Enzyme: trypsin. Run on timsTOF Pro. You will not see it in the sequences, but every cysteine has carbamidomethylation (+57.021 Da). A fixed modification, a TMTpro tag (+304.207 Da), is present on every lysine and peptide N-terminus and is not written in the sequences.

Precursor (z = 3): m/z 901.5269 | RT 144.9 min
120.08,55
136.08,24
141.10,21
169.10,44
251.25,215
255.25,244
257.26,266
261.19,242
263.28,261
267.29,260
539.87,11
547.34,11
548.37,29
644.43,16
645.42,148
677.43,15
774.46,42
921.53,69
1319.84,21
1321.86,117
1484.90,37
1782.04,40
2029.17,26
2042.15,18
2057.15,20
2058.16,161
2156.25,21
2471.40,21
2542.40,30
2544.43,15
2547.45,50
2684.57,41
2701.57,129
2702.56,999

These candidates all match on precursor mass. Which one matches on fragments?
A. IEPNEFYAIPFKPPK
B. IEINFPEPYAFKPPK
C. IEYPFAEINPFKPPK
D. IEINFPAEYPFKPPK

The answer is D, IEINFPAEYPFKPPK. b and y ions matched: 6 for A, 8 for B, 6 for C and 10 for D.

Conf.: firm
Peak annotations:
120.08,imm(F)
136.08,imm(Y)
547.34,b2
548.37,y2
645.42,y3
677.43,PFK internal
774.46,b4
921.53,b5
1321.86,y6
1484.90,y7
1782.04,y10
2058.16,b12
2156.25,y13
2702.56,prec